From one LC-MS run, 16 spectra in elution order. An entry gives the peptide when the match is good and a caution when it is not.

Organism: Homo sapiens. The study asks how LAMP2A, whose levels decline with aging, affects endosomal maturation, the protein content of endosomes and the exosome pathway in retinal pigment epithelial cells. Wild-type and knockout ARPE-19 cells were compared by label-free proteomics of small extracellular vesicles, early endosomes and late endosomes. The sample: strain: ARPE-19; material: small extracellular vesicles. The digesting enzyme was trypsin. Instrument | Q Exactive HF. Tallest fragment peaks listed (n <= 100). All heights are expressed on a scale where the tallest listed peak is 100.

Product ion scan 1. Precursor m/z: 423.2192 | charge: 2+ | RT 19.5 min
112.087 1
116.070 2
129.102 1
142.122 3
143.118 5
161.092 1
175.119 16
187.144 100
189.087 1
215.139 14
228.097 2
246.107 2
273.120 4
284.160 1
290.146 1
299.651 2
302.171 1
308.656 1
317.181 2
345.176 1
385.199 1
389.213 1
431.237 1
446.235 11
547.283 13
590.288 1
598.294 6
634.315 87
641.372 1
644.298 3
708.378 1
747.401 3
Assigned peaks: 175.119: y1 +R, 431.237: y3 +QQ, 641.372: y5 +PL, 112.087: imm(R-NH3)
Matches: {"M(ox)GPLQQR": "weak"}

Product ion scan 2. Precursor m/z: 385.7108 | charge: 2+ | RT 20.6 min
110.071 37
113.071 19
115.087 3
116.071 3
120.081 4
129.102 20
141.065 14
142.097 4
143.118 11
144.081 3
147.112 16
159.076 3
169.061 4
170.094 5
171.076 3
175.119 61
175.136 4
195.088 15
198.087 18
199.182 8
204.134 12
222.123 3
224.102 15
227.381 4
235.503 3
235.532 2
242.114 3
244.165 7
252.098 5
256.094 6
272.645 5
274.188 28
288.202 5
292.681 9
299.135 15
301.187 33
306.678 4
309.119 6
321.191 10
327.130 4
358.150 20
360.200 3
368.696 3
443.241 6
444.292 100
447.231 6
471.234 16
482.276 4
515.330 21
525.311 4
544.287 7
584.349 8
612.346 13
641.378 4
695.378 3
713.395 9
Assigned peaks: 175.119: y1 +R, 274.188: y2 +V, 444.292: y4 +GL, 515.330: y5 +A, 713.395: y7 +E(-h2o)S, 169.061: b2 +GE(-h2o), 256.094: b3 +S, 327.130: b4 +A, 584.349: y6-H2O, 292.681: y6-H2O++, 695.378: y7-H2O, 309.119: b4-H2O, 141.065: a2, 299.135: a4, 159.076: int. SA
Matches: {"GE(-h2o)SAGLVR": "weak", "GES(-h2o)AGLVR": "very weak"}

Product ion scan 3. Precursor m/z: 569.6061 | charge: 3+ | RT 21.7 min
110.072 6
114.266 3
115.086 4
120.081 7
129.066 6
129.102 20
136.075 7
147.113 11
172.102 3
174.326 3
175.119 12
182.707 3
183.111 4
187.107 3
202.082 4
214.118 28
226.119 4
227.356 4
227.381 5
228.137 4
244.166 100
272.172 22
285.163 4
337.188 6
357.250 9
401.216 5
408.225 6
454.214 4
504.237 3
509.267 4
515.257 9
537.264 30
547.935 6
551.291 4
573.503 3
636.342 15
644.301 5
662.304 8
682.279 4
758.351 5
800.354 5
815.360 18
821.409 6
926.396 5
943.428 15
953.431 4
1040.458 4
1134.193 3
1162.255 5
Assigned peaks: 175.119: y1 +R, 272.172: y2 +P, 401.216: y3 +E, 515.257: y4 +N, 644.301: y5 +E, 758.351: y6 +N, 815.360: y7 +G, 943.428: y9 +GA, 337.188: b4, 408.225: b5 +A, 537.264: b6 +E, 636.342: b7 +V, 821.409: b9 +QG, 926.396: y9-NH3, 214.118: int. AAA
Matches: {"PPAAAEVQGAGNENEPR": "very strong"}
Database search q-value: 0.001 | Order taken from the database: P1-A4

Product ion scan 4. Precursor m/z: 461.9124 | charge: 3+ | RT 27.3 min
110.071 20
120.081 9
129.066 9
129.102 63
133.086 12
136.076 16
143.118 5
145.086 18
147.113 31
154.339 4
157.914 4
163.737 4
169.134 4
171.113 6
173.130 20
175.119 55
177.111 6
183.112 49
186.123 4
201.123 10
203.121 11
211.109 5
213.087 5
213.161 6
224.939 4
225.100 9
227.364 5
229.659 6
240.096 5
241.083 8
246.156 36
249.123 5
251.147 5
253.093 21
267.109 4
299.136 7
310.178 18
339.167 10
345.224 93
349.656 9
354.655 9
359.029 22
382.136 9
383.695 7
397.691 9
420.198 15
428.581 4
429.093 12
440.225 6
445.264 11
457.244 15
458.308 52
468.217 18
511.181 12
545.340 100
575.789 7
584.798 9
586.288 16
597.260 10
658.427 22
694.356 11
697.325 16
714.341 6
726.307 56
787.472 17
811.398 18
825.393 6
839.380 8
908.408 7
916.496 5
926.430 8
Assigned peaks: 175.119: y1 +R, 458.308: y4 +GIL, 229.659: y4++, 545.340: y5 +S, 658.427: y6 +I, 726.307: b7, 839.380: b8 +I, 926.430: b9 +S, 908.408: b9-H2O, 811.398: a8
Matches: {"TND(-h2o)QDGLISGILR": "very weak", "TNDQD(-h2o)GLISGILR": "very weak", "T(-h2o)NDQDGLISGILR": "very weak"}

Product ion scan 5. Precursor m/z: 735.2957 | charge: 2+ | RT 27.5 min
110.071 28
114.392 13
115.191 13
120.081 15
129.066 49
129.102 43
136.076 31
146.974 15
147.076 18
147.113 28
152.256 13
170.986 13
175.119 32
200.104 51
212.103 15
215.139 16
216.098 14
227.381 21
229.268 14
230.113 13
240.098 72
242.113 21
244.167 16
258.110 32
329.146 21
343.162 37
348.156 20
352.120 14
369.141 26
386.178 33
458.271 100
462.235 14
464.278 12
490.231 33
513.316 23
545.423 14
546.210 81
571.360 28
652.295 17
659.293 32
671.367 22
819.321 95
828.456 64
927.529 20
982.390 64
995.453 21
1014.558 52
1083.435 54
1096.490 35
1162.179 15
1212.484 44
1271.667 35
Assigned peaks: 175.119: y1 +R, 386.178: y4 +GN(-nh3)G, 546.210: y5 +C(cam), 659.293: y6 +I, 819.321: y7 +C(cam), 982.390: y8 +Y, 1083.435: y9 +T, 1212.484: y10 +E, 258.110: b2 +EQ, 240.098: b2-H2O, 369.141: b3-H2O, 230.113: a2, 136.076: imm(Y)
Matches: {"EQETYC(cam)IC(cam)GN(-nh3)GR": "moderate"}

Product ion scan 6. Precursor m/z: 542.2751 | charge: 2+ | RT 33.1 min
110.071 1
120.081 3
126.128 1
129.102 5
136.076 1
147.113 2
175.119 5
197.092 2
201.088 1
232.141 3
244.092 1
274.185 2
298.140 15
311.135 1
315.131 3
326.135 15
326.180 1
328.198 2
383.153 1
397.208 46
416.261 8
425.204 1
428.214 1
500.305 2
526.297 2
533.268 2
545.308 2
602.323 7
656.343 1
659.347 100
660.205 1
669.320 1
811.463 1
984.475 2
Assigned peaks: 175.119: y1 +R, 232.141: y2 +G, 416.261: y4 +AL, 545.308: y5 +E, 602.323: y6 +G, 659.347: y7 +G, 984.475: y10 +D(-h2o)EV, 197.092: b2 +VD(-h2o), 326.135: b3 +E, 425.204: b4 +V, 328.198: y3-NH3, 298.140: a3, 397.208: a4, 533.268: parent-H2O++, 201.088: int. EA, 244.092: int. GGE, 315.131: int. GGEA
Matches: {"VD(-h2o)EVGGEALGR": "strong"}
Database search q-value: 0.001 | Order taken from the database: A8-L9

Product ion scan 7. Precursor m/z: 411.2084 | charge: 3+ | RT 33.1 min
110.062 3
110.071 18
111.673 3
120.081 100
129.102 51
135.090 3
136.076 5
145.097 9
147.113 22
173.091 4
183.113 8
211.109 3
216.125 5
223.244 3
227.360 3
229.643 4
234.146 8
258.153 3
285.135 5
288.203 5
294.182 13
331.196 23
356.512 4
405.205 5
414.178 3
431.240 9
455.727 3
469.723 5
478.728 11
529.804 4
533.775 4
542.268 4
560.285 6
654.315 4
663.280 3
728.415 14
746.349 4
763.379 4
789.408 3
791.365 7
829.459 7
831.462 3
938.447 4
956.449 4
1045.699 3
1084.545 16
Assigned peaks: 147.113: y1 +K, 294.182: y2 +F, 431.240: y3 +H, 216.125: y3++, 560.285: y4 +E, 746.349: y6 +GE, 956.449: y8 +D(-h2o)L, 478.728: y8++, 1084.545: y9 +K, 938.447: b8, 469.723: b8++, 129.102: y1-H2O, 542.268: y4-H2O, 533.775: y9-H2O++, 405.205: parent-H2O+++, 183.113: int. D(-h2o)L-CO, 211.109: int. D(-h2o)L, 285.135: int. HF, 414.178: int. EHF, 110.071: imm(H), 120.081: imm(F)
Matches: {"FKD(-h2o)LGEEHFK": "strong"}
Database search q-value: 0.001 | Order taken from the database: D3-L4, G5-E6

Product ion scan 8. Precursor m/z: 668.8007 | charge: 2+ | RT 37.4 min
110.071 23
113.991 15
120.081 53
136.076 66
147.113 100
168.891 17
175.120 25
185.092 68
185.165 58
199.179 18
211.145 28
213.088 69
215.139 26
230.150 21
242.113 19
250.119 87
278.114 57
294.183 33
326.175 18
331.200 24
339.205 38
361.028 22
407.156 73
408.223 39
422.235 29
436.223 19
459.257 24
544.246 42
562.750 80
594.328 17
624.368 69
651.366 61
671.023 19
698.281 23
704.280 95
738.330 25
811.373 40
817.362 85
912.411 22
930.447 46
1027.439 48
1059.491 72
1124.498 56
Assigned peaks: 175.120: y1 +R, 544.246: y5, 704.280: y6 +C(cam), 817.362: y7 +L, 930.447: y8 +L, 1059.491: y9 +E, 278.114: b2 +NY, 407.156: b3 +E, 250.119: a2, 136.076: imm(Y)
Matches: {"NYELLC(cam)GD(-h2o)NTR": "weak", "NYELLC(cam)GDNT(-h2o)R": "very weak"}

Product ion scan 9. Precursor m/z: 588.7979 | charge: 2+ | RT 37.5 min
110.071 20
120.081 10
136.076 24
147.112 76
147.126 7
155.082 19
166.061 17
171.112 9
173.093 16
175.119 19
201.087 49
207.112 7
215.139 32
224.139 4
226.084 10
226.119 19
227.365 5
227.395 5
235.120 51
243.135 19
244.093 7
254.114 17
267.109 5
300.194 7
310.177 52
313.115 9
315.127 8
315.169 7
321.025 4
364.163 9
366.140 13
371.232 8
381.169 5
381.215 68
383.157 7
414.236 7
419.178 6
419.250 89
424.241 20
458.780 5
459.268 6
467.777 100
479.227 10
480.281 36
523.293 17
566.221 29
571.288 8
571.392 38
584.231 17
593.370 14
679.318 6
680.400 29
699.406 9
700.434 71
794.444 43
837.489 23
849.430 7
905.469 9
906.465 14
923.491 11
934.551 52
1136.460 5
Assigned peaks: 147.112: y1 +K, 310.177: y2 +Y, 381.215: y3 +A, 480.281: y4 +V, 593.370: y5 +L, 680.400: y6 +S, 794.444: y7 +N, 905.469: y8 +E(-h2o), 201.087: b2 +EA, 383.157: b4 +AE(-h2o), 584.231: b6 +NS, 254.114: b3-H2O, 566.221: b6-H2O, 679.318: b7-H2O, 173.093: a2, 300.194: int. SLV, 313.115: int. E(-h2o)NS, 315.169: int. NSL, 371.232: int. SLVA, 414.236: int. NSLV, 136.076: imm(Y)
Matches: {"EAAE(-h2o)NSLVAYK": "weak", "E(-h2o)AAENSLVAYK": "very weak"}

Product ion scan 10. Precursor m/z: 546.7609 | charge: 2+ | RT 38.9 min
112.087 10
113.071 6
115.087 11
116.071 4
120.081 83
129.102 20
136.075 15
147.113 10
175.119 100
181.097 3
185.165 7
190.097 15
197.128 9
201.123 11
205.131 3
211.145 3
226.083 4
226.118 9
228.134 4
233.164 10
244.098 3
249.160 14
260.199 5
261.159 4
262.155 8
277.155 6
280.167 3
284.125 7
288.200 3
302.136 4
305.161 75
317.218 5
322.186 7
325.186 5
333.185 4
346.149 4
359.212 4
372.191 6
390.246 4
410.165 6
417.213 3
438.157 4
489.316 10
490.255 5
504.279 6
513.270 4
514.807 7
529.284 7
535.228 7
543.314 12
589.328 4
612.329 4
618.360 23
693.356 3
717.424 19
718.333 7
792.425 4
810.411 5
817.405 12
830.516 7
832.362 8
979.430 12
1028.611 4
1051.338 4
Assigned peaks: 147.113: y1 +K, 535.228: y4 +C(cam)NN, 979.430: y8, 261.159: b2 +LF, 832.362: b7, 129.102: y1-H2O, 233.164: a2, 120.081: imm(F)
Matches: {"LFD(-h2o)SIC(cam)NNK": "weak", "LFDS(-h2o)IC(cam)NNK": "very weak"}

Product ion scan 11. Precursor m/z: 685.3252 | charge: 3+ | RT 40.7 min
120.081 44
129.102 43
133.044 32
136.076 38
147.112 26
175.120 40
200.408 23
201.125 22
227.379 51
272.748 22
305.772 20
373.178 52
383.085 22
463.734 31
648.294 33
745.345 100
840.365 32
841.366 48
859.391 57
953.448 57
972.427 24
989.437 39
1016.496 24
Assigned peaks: 175.120: y1 +R, 648.294: y5, 745.345: y6 +P, 859.391: y7 +N, 201.125: b2 +LS, 373.178: b4 +N(deam)G, 840.365: b8, 953.448: b9 +L, 841.366: y7-H2O, 133.044: imm(C(cam))
Matches: {"LSN(deam)GHAVC(cam)LIENPTEENR": "moderate"}

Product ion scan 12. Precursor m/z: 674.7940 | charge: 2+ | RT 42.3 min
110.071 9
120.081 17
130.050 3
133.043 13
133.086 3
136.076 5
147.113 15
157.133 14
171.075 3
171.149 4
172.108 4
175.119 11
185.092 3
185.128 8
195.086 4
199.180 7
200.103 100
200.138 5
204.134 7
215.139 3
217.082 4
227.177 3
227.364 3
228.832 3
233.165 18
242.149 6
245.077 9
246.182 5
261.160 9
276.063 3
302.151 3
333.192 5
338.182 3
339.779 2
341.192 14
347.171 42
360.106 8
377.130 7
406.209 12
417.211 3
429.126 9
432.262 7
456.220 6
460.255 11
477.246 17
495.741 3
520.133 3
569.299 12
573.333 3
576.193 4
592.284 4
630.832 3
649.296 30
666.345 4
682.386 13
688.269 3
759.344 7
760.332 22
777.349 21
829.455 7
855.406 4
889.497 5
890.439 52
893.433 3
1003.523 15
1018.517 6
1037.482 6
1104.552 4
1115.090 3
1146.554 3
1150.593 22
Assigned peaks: 147.113: y1 +K, 204.134: y2 +G, 341.192: y3 +H, 456.220: y4 +D, 569.299: y5 +L, 682.386: y6 +I, 829.455: y7 +F, 245.077: b2 +(fo)-SE, 360.106: b3 +D, 520.133: b4 +C(cam), 217.082: a2, 110.071: imm(H), 120.081: imm(F), 133.043: imm(C(cam))
Matches: {"(fo)-SEDC(cam)FILDHGK": "strong", "S(fo)EDC(cam)FILDHGK": "very weak"}
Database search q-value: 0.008 | Order taken from the database: S1-E2

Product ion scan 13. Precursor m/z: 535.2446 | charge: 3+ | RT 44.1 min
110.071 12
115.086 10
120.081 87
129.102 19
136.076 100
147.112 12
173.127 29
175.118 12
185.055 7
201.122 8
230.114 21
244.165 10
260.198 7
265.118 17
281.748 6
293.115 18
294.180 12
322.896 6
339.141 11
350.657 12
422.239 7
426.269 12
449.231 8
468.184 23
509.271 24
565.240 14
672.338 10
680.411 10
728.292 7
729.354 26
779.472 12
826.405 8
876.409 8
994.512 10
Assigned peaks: 147.112: y1 +K, 294.180: y2 +F, 422.239: y4 +GA, 509.271: y5 +S, 672.338: y6 +Y, 729.354: y7 +G, 876.409: y8 +F, 339.141: b3 +SNH, 468.184: b4 +E, 565.240: b5 +P, 728.292: b6 +Y, 129.102: y1-H2O, 185.055: b2-NH3, 110.071: imm(H), 120.081: imm(F), 136.076: imm(Y)
Matches: {"SNHEPYFGYSGAFK": "very strong"}
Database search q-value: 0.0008 | Order taken from the database: S1-H3, G11-A12

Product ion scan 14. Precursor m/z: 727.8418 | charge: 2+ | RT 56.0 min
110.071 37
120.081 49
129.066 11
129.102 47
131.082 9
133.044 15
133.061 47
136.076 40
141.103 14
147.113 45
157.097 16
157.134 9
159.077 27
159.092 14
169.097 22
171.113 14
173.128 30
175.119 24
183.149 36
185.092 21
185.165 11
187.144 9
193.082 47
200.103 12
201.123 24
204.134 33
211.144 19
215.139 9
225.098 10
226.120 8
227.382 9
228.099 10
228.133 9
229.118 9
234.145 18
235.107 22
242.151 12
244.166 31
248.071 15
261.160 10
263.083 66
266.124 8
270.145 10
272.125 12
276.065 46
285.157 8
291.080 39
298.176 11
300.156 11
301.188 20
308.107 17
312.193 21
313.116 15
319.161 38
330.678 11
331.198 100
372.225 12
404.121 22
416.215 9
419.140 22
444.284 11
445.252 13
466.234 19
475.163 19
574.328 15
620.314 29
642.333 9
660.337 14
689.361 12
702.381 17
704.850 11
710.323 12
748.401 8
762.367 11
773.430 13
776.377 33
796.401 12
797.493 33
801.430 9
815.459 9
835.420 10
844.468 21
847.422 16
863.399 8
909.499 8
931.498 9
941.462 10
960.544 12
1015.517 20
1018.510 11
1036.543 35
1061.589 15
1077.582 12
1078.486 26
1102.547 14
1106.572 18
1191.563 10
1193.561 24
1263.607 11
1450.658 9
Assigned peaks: 193.082: y2 +SS, 1036.543: y10, 291.080: b2 +C(pyrocam)F, 419.140: b3 +Q, 1078.486: b9, 1191.563: b10 +L, 263.083: a2, 110.071: imm(H), 120.081: imm(F)
Matches: {"C(pyrocam)FQPPIHQSLASS": "weak"}

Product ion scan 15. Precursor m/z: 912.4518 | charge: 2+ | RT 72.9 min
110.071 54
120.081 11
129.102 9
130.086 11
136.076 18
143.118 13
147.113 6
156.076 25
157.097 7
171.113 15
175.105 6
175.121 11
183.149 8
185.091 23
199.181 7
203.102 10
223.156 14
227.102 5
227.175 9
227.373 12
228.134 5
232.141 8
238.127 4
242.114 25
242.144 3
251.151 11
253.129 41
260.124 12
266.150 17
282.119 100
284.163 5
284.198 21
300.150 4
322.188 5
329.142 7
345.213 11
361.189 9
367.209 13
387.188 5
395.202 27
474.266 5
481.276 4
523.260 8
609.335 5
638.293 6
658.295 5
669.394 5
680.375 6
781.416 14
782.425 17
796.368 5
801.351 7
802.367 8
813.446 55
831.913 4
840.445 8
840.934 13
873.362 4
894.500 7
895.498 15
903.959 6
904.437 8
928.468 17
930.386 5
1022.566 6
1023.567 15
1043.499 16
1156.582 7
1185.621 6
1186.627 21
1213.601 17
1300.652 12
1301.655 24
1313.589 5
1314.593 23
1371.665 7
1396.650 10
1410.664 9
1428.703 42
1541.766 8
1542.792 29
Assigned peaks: 175.121: y1 +R, 322.188: y2 +F, 609.335: y5 +SSI, 680.375: y6 +A, 781.416: y7 +T, 894.500: y8 +I, 1023.567: y9 +Q(deam), 1186.627: y10 +Y, 1301.655: y11 +D, 1542.792: y13 +IQ, 282.119: b3 +SGH, 395.202: b4 +I, 523.260: b5 +Q, 638.293: b6 +D, 801.351: b7 +Y, 930.386: b8 +Q(deam), 1043.499: b9 +I, 831.913: y14-NH3++, 367.209: a4, 242.114: int. TAS-H2O, 260.124: int. TAS, 110.071: imm(H), 120.081: imm(F), 136.076: imm(Y)
Matches: {"SGHIQDYQ(deam)ITASSIFR": "strong", "SGHIQDYQITASSIFR via the M+1 peak": "very weak"}
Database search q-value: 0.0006 | Order taken from the database: S1-H3, S12-I14

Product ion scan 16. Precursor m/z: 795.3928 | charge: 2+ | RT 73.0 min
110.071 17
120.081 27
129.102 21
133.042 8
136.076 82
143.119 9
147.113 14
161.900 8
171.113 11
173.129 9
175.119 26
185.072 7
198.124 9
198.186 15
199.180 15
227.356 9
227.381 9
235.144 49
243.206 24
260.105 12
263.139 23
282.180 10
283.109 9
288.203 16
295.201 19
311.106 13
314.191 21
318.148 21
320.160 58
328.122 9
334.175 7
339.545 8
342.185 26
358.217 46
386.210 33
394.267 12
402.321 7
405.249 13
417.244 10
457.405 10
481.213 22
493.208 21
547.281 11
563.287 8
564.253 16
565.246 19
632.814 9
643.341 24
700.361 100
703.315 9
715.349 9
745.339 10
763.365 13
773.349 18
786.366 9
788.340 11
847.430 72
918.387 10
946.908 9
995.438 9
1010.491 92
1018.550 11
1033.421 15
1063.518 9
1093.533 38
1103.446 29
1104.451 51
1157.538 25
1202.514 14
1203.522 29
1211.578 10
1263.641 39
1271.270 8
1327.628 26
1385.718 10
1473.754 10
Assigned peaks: 175.119: y1 +R, 288.203: y2 +L, 417.244: y3 +E, 643.341: y5 +PE, 700.361: y6 +G, 847.430: y7 +F, 1010.491: y8 +Y, 1157.538: y9 +M(ox), 1327.628: y11 +GL, 263.139: b2 +VY, 320.160: b3 +G, 1093.533: y9-CH4SO, 1263.641: y11-CH4SO, 235.144: a2, 143.119: int. GL-CO, 171.113: int. GL, 283.109: int. M(ox)Y-CO, 311.106: int. M(ox)Y, 318.148: int. GLM(ox), 334.175: int. YGL, 481.213: int. YGLM(ox), 120.081: imm(F), 136.076: imm(Y)
Matches: {"VYGLM(ox)YFGPEELR": "strong"}
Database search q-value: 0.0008 | Order taken from the database: V1-Y2, P9-E10